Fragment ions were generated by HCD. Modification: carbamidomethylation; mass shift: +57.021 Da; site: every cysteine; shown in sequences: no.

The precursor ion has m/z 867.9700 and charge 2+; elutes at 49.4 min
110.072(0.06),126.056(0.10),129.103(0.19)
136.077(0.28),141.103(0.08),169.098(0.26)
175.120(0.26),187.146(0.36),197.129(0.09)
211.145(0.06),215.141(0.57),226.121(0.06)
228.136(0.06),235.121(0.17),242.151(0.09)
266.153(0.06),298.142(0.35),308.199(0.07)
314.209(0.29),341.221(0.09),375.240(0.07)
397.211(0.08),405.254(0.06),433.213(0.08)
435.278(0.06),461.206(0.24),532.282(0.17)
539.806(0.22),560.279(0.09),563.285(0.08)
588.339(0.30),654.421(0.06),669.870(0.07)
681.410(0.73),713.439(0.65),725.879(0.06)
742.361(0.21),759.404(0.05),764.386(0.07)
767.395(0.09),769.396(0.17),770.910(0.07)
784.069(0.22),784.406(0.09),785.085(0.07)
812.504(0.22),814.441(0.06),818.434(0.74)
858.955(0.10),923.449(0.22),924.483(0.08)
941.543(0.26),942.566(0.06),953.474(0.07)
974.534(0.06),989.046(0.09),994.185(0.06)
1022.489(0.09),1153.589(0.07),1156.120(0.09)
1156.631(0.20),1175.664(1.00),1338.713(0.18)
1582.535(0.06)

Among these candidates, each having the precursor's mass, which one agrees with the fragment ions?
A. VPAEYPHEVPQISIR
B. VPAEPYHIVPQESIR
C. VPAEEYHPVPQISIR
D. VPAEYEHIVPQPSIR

A, peptide VPAEYPHEVPQISIR. Matched ions (b and y): 15 for A, 9 for B, 11 for C and 10 for D.

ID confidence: 99%
Matched peaks: imm. H at 110.072 | imm. Y at 136.077 | int(PA-CO) at 141.103 | int(PA) at 169.098 | y1 at 175.120 | b2 at 197.129 | int(PQ) at 226.121 | int(PH) at 235.121 | int(QI) at 242.151 | int(PAE) at 298.142 | int(ISI) at 314.209 | y3 at 375.240 | b4 at 397.211 | int(PAEY) at 461.206 | a5 at 532.282 | y9^2 at 539.806 | b5 at 560.279 | y10^2 at 588.339 | y11^2 at 669.870 | y6 at 713.439 | y12-NH3^2 at 725.879 | y7 at 812.504 | y14^2 at 818.434 | p-H2O^2 at 858.955 | b8 at 923.449 | y8 at 941.543 | b9 at 1022.489 | y10 at 1175.664 | y11 at 1338.713